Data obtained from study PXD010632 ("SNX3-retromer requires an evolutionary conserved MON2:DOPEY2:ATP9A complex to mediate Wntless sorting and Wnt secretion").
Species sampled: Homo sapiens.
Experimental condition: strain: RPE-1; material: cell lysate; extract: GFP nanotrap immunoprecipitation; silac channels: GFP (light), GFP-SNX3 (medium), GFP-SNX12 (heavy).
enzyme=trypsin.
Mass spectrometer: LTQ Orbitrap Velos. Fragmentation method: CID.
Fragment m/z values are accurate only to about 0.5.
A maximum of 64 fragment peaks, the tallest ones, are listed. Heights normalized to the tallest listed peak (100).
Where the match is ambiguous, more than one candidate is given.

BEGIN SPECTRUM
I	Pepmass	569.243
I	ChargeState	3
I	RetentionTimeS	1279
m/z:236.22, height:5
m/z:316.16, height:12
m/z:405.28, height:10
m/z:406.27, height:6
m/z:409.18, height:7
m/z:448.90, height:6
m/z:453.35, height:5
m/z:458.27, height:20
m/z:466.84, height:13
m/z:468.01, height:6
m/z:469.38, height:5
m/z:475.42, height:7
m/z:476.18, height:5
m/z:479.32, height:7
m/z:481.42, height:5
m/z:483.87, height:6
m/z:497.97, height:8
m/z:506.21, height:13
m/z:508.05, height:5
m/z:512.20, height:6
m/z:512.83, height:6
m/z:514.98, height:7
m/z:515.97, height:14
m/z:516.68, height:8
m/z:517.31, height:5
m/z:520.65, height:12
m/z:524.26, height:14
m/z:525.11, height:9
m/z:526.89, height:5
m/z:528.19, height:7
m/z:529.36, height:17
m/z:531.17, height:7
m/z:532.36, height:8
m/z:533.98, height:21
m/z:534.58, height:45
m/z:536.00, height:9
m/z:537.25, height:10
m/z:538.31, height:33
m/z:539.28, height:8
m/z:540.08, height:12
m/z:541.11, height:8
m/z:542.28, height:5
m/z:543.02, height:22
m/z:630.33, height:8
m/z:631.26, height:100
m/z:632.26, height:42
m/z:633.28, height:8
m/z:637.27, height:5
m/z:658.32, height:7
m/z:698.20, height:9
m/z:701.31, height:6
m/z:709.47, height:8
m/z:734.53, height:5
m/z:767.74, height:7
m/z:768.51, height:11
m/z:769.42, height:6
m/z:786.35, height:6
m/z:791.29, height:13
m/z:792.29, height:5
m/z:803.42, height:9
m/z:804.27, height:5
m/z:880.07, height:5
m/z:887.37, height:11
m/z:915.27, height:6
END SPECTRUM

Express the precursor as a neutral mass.
Result 1704.707 Da; calc: (m/z − 1.00728) × 3.

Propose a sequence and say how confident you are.
VK[+8.0142]M[+15.9949]DC[+57.0215]QEC[+57.0215]PEGYR[+10.0083] 99%

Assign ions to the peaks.
236.22 -> b2 | 316.16 -> y5²⁺ | 405.28 -> y3 | 458.27 -> b7²⁺ | 529.36 -> b8-H2O²⁺ | 534.58 -> y4 | 538.31 -> b8²⁺ | 631.26 -> y5 | 632.26 -> y5 isotope | 658.32 -> b5 | 786.35 -> b6 | 791.29 -> y6 | 792.29 -> y6 isotope | 915.27 -> b7

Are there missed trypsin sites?
Count: 0.

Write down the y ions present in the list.
y3, y4, y5 and y6.